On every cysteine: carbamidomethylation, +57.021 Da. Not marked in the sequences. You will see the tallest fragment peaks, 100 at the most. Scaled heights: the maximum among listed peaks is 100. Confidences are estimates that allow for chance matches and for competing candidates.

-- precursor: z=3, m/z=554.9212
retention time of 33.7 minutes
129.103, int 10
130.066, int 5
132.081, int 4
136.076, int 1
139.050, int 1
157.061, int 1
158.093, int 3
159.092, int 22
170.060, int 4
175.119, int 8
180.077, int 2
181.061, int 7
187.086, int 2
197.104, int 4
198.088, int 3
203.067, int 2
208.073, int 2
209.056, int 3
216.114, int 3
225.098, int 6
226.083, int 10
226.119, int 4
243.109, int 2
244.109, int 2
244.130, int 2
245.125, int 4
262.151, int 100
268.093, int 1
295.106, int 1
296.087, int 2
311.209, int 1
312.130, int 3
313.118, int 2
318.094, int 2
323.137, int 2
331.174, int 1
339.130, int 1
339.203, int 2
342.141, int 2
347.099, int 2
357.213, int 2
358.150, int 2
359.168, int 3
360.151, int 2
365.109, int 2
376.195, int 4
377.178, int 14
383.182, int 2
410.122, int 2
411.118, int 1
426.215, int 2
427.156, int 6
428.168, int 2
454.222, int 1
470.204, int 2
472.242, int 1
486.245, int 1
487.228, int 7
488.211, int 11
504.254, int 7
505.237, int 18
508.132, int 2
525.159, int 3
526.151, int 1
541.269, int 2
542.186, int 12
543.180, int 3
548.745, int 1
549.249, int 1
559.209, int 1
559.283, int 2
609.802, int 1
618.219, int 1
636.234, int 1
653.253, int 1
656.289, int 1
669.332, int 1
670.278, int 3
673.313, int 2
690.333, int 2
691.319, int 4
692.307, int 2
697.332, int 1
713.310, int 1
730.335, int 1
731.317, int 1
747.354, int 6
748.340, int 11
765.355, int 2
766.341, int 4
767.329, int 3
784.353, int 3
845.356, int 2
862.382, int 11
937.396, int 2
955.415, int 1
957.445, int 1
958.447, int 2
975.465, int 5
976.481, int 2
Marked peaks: [(262.151, "y(2)"), (159.092, "imm W"), (505.237, "y(4)"), (377.178, "y(3)"), (542.186, "b(5)-H2O"), (488.211, "y(4)-NH3"), (862.382, "y(7)"), (748.340, "y(6)"), (226.083, "b(2)-NH3"), (175.119, "y(1)"), (487.228, "y(4)-H2O"), (427.156, "b(4)-H2O"), (225.098, "b(2)-H2O"), (975.465, "y(8)"), (691.319, "y(5)"), (245.125, "y(2)-NH3"), (216.114, "internal GW-CO"), (784.353, "b(7)-NH3"), (158.093, "y(1)-NH3"), (359.168, "y(3)-H2O"), (312.130, "b(3)-H2O"), (670.278, "b(6)-H2O"), (845.356, "y(7)-NH3"), (313.118, "b(3)-NH3"), (244.109, "internal GW"), (203.067, "internal SD"), (958.447, "y(8)-NH3"), (244.130, "internal DK"), (358.150, "internal NGW"), (360.151, "y(3)-NH3"), (318.094, "internal SDD"), (357.213, "internal DKL"), (243.109, "b(2)"), (673.313, "y(5)-H2O"), (692.307, "b(12)-H2O++"), (472.242, "internal DDKL"), (549.249, "precursor-NH3+++"), (731.317, "y(6)-NH3"), (609.802, "y(10)++"), (955.415, "b(9)-NH3")]
Peptide: QNSDDKLNGWQN[+0.9840]SR
Probability: 98%
Mods: deamidation on N12 | Formula: C67H103N23O27 | Mass error: +1.4 ppm | Matched intensity: 67% | Backbone bonds with an ion: 10 of 13 | Source protein: Protein Smaug homolog 1 (SAMD4A, Q9UPU9) | Organism: Homo sapiens | Neutral mass: 1661.742 Da

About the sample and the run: The sample originates from Homo sapiens. Digestion was done with trypsin. For these spectra the fragmentation method was HCD.